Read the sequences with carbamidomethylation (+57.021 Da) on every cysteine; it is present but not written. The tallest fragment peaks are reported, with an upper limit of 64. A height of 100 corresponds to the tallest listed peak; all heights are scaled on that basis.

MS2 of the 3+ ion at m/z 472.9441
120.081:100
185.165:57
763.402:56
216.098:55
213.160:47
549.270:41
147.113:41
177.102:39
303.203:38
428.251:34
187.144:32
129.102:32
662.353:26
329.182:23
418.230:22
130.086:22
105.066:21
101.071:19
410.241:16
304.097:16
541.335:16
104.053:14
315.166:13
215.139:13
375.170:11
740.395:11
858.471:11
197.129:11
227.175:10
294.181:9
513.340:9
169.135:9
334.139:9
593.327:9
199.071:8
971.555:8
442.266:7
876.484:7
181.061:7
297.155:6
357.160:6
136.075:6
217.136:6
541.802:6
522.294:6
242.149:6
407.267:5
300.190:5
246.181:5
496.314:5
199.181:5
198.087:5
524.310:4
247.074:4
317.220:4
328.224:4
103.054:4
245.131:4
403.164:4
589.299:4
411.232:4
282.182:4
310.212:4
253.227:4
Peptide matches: {"IVSQLLTLMDGVK": "99%"}
Chemical formula: C63H113N15O19S
Theoretical neutral mass: 1415.8058 Da
Backbone bonds with an ion: 11 of 12
Neutral mass: 1415.810 Da
Order not shown by the fragments: I1-V2
Identified fragments:
immonium Q 101.07
immonium M 104.05
y1-H2O+ 129.10
y1-NH3+ 130.09
y1+ 147.11
a2+ 185.17
int LT-CO 187.14
int LT-H2O 197.13
int SQ-H2O 198.09
int LL-CO 199.18
b2+ 213.16
int LT 215.14
int SQ 216.10
int LM-CO 217.14
int LL 227.18
int QL 242.15
int LM 245.13
y2+ 246.18
int MD 247.07
b3-H2O+ 282.18
int VSQ-H2O 297.16
b3+ 300.19
y3+ 303.20
int MDG 304.10
int LLT-H2O 310.21
int VSQ 315.17
int LLT 328.22
int SQL 329.18
int MDGV 403.16
b4-H2O+ 410.24
y4+ 418.23
b4+ 428.25
int SQLL 442.27
a5+ 513.34
b5-NH3+ 524.31
b5+ 541.34
y5+ 549.27
y6+ 662.35
y7+ 763.40
y8-H2O+ 858.47
y8+ 876.48
y9-H2O+ 971.56

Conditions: Proteins were proteolysed with trypsin. Fragmentation was done with HCD.